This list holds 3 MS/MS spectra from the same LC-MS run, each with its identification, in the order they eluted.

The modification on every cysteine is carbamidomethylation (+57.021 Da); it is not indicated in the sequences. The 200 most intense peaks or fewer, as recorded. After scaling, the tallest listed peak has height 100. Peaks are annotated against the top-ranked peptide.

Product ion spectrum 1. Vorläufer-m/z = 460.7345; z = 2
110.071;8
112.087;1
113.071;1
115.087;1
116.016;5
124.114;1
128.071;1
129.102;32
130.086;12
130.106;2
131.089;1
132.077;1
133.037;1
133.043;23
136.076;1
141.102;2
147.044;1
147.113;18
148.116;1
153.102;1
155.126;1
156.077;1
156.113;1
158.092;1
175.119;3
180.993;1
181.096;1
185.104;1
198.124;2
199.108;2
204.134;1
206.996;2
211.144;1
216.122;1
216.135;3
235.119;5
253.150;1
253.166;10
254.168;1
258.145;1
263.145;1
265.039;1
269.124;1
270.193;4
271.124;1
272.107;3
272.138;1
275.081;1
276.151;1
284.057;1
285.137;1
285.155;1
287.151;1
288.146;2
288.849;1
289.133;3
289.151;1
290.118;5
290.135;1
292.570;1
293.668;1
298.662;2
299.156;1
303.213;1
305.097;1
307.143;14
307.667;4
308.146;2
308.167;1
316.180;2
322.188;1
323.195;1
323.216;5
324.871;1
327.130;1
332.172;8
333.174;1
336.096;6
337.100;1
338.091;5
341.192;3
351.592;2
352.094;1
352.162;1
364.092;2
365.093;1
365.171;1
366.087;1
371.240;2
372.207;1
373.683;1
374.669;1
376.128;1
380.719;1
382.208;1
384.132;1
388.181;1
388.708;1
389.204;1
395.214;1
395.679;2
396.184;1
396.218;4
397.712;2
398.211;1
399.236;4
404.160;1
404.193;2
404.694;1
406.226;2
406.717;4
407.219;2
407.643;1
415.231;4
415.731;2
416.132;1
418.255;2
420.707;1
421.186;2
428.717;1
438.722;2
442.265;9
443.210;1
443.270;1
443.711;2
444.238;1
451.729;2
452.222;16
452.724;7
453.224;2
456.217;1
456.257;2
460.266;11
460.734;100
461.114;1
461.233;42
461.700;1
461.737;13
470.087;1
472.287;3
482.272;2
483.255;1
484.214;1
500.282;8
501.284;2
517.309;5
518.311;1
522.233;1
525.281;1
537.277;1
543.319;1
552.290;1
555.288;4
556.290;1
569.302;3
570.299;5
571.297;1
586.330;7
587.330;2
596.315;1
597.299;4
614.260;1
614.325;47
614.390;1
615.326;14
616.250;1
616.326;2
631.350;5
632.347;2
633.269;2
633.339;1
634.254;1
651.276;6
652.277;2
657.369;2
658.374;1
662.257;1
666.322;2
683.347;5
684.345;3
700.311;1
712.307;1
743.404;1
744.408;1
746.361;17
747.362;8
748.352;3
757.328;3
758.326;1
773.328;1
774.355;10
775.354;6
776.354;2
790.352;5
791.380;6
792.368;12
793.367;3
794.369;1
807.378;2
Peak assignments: imm R-NH3 (112.087), y1-H2O (129.102), y1-NH3 (130.086), y1-H2O isotope (130.106), y1-NH3 isotope (131.089), imm C(cam) (133.043), y1 (147.113), y1 isotope (148.116), b2-NH3 (253.166), b2-NH3 isotope (254.168), b2 (270.193), int(NC) (275.081), y2-H2O (289.133), y2-NH3 (290.118), y2-H2O isotope (290.135), b5-H2O++ (298.662), b5-NH3++ (299.156), y2 (307.143), b5++ (307.667), y2 isotope (308.146), b5++ isotope (308.167), a3 (371.240), int(TNC) (376.128), b3-NH3 (382.208), y6-NH3++ (395.679), y6-NH3++ isotope (396.184), b3 (399.236), y3-NH3 (404.160), y6++ (404.193), y6++ isotope (404.694), y3 (421.186), p-H2O++ (451.729), p-NH3++ (452.222), p-NH3++ isotope (452.724), p-NH3++ 2nd isotope (453.224), p++ (460.734), p++ isotope (461.233), p++ 2nd isotope (461.737), a4 (472.287), b4-H2O (482.272), b4-NH3 (483.255), b4 (500.282), b4 isotope (501.284), y4 (522.233), a5 (586.330), a5 isotope (587.330), b5-H2O (596.315), b5-NH3 (597.299), b5 (614.325), b5 isotope (615.326), b5 2nd isotope (616.326), y5-H2O (633.269), y5-NH3 (634.254), y5 (651.276), y5 isotope (652.277), a6 (746.361), a6 isotope (747.362), b6-NH3 (757.328), b6-NH3 isotope (758.326), b6 (774.355), b6 isotope (775.354), b6 2nd isotope (776.354), y6-NH3 (790.352), y6 (807.378)
Potential peptides:
- LRETNCK [99%]

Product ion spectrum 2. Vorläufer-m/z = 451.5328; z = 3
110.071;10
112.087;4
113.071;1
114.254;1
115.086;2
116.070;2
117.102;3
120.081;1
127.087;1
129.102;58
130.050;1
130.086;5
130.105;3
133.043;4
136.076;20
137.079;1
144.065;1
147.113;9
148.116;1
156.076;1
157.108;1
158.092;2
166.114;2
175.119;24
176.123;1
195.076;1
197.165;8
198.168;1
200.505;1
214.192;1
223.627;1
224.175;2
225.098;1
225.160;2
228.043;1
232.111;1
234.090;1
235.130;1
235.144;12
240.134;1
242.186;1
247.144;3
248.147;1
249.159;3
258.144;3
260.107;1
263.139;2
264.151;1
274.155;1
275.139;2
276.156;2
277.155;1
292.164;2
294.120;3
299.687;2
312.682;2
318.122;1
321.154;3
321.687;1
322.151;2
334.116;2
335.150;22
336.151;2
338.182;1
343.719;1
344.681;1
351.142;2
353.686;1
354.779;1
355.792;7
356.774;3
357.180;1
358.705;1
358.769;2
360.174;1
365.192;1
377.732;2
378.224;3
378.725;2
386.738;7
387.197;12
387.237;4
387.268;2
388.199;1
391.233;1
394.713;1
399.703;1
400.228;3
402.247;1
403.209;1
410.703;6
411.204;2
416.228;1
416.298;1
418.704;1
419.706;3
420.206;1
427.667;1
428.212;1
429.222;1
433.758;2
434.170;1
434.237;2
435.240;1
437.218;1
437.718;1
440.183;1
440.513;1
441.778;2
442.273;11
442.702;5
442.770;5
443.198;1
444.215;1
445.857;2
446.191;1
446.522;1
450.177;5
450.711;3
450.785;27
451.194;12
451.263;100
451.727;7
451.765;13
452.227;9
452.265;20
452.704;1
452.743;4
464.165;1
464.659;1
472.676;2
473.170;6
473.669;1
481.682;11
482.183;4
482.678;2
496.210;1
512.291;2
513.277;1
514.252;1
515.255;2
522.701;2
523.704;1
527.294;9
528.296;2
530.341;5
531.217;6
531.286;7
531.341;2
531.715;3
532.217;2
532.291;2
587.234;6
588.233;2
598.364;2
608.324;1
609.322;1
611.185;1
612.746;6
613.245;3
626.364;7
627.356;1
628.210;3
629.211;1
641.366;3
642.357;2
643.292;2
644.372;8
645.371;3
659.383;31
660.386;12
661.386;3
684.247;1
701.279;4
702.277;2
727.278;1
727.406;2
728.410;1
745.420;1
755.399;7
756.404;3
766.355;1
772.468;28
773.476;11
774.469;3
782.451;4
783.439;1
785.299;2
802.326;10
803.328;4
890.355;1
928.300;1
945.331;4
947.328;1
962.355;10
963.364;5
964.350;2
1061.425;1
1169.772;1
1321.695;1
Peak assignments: imm H (110.071), imm R-NH3 (112.087), imm C(cam) (133.043), imm Y (136.076), imm Y isotope (137.079), y1-H2O (157.108), y1-NH3 (158.092), y1 (175.119), y1 isotope (176.123), b2-H2O (274.155), b2-NH3 (275.139), b2 (292.164), y4++ (294.120), y2-NH3 (318.122), y2 (335.150), y2 isotope (336.151), y5++ (351.142), b3 (391.233), p-NH3+++ (445.857), p-NH3+++ isotope (446.191), p-NH3+++ 2nd isotope (446.522), y7-H2O++ (472.676), y7-NH3++ (473.170), y7-NH3++ isotope (473.669), y7++ (481.682), y7++ isotope (482.183), y8-NH3++ (522.701), y8++ (531.217), y8++ isotope (531.715), y8++ 2nd isotope (532.217), y4 (587.234), y4 isotope (588.233), y9++ (612.746), y9++ isotope (613.245), y5-NH3 (684.247), y5 (701.279), y5 isotope (702.277), b6 (766.355), y6-NH3 (785.299), y6 (802.326), y6 isotope (803.328), y7-NH3 (945.331), y7 (962.355), y7 isotope (963.364), y8 (1061.425)
Potential peptides:
- KYVCTNHDCR [99%]

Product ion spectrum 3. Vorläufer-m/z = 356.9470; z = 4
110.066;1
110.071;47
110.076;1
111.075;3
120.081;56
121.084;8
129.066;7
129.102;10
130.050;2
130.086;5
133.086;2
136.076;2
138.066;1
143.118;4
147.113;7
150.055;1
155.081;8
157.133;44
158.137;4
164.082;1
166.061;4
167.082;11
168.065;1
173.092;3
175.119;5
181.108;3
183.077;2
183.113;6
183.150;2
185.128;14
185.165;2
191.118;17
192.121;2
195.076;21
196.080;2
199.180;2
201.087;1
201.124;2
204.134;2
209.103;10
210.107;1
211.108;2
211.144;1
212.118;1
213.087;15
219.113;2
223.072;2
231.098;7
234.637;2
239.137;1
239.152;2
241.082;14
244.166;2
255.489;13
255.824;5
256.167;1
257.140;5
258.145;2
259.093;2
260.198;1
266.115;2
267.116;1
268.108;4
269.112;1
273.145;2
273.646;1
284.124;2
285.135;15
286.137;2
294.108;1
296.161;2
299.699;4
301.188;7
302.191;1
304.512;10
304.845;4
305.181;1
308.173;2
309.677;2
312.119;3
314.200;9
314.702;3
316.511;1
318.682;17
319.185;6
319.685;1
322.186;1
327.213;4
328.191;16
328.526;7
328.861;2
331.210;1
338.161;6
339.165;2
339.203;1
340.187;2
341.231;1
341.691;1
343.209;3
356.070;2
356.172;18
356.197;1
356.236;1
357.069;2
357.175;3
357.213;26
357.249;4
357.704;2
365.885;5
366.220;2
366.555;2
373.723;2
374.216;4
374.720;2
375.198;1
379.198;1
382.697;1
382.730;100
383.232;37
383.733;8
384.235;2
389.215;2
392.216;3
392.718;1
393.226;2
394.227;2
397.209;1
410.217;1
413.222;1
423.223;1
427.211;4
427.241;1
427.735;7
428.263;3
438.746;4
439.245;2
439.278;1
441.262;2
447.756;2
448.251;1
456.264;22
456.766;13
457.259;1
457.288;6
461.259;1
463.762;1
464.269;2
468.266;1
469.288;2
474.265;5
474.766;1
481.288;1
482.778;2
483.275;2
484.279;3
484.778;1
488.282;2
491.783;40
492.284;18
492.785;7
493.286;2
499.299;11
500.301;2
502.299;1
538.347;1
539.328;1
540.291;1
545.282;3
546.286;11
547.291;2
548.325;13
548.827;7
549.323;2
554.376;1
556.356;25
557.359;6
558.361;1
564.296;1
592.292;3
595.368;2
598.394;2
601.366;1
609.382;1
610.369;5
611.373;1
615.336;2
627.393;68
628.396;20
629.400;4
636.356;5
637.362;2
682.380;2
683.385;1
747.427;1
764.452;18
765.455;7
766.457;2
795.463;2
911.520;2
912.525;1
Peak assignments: imm H (110.071), imm H isotope (111.075), imm F (120.081), imm F isotope (121.084), y1-H2O (129.102), y1-NH3 (130.086), y1 (147.113), int(PG) (155.081), int(AL-CO) (157.133), int(AL-CO) isotope (158.137), int(EA-CO) (173.092), int(HA-CO) (181.108), int(EA-H2O) (183.077), int(AL) (185.128), int(AF-CO) (191.118), int(AF-CO) isotope (192.121), int(EA) (201.087), y2 (204.134), int(HA) (209.103), int(HA) isotope (210.107), int(AF) (219.113), a2 (231.098), b2-H2O (241.082), y7+++ (255.489), y7+++ isotope (255.824), int(ALA) (256.167), int(FH-CO) (257.140), int(FH-CO) isotope (258.145), b2 (259.093), int(FH) (285.135), int(FH) isotope (286.137), y3 (301.188), y3 isotope (302.191), y8+++ (304.512), y8+++ isotope (304.845), y8+++ 2nd isotope (305.181), int(HAV) (308.173), b3-H2O (312.119), y6++ (314.200), y6++ isotope (314.702), int(AVR) (327.213), y9+++ (328.191), y9+++ isotope (328.526), y9+++ 2nd isotope (328.861), int(AFH) (356.172), y10+++ (365.885), y10+++ isotope (366.220), y10+++ 2nd isotope (366.555), y7-NH3++ (374.216), y7-NH3++ isotope (374.720), y7++ (382.730), y7++ isotope (383.232), y7++ 2nd isotope (383.733), y7++ 3rd isotope (384.235), int(AFHA) (427.211), y4-H2O (439.278), y8-NH3++ (447.756), y8++ (456.264), y8++ isotope (456.766), y4 (457.288), int(HAVR) (464.269), y9-NH3++ (483.275), y9++ (491.783), y9++ isotope (492.284), y9++ 2nd isotope (492.785), y9++ 3rd isotope (493.286), y5-NH3 (539.328), y10++ (548.325), y10++ isotope (548.827), y10++ 2nd isotope (549.323), y5 (556.356), y5 isotope (557.359), y5 2nd isotope (558.361), y6-NH3 (610.369), y6-NH3 isotope (611.373), y6 (627.393), y6 isotope (628.396), y6 2nd isotope (629.400), y7-NH3 (747.427), y7 (764.452), y7 isotope (765.455), y7 2nd isotope (766.457), y8 (911.520), y8 isotope (912.525)
Potential peptides:
- EEALAFHAVRPGK [99%]
Looks chimeric with: RLAQIVVDR (3+, m/z 357.22): y1 (175.119), b3 (341.231), y3 (389.215), b4 (469.288), y4 (488.282), y5 (601.366)

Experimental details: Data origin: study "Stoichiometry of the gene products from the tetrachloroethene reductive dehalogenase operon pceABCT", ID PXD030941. The sample derives from Dehalobacter restrictus. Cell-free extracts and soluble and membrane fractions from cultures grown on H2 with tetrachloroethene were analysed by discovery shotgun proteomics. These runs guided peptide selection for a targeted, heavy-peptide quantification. Sonication lysis, ultracentrifugation into soluble and membrane fractions, RapiGest, reduction/alkylation, Trypsin/LysC digestion, C18 stage tip; nanoLC C18 150 min gradient on Orbitrap Exploris 480, DDA top10 HCD. The digesting enzyme was trypsin. MS2 spectra: HCD, acquired on Orbitrap Exploris 480.